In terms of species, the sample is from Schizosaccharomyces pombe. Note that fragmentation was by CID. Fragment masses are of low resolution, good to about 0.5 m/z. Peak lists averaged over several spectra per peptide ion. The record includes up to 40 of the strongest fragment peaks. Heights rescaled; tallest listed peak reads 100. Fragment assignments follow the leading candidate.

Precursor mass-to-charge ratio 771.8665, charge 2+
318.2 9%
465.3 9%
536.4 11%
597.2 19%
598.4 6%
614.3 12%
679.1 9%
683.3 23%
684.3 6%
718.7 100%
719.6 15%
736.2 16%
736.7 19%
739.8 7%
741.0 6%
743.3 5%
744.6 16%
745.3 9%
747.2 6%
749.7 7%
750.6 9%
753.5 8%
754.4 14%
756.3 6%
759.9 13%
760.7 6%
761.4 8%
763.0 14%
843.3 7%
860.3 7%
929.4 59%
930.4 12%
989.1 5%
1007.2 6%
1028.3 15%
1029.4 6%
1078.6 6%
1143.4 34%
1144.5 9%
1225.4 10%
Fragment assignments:
m/z 318.2: y4
m/z 465.3: y5 +F
m/z 536.4: y6 +A
m/z 683.3: y7 +M[Oxidation]
m/z 929.4: y9 +FV
m/z 1028.3: y10 +V
m/z 1143.4: y11 +D
m/z 736.7: y14++ +NDV
m/z 614.3: b6
m/z 761.4: b7 +F
m/z 860.3: b8 +V
m/z 1078.6: b10 +M[Oxidation]A
m/z 1225.4: b11 +F
m/z 597.2: b6-NH3
m/z 743.3: b7-H2O
m/z 843.3: b8-NH3
m/z 763.0: parent-H2O++
m/z 684.3: y7 isotope
m/z 930.4: y9 isotope
m/z 1029.4: y10 isotope
m/z 1144.5: y11 isotope
Interpretation: ANDVDVFVM[Oxidation]AFGGGK 0.99
Calculated mass: 1541.7184 Da | Cleavages seen: 9 of 14 | Protein match: Histidine--tRNA ligase, mitochondrial (hts1, O43011) | Residues the ladder does not order: N2-V4, G12-K15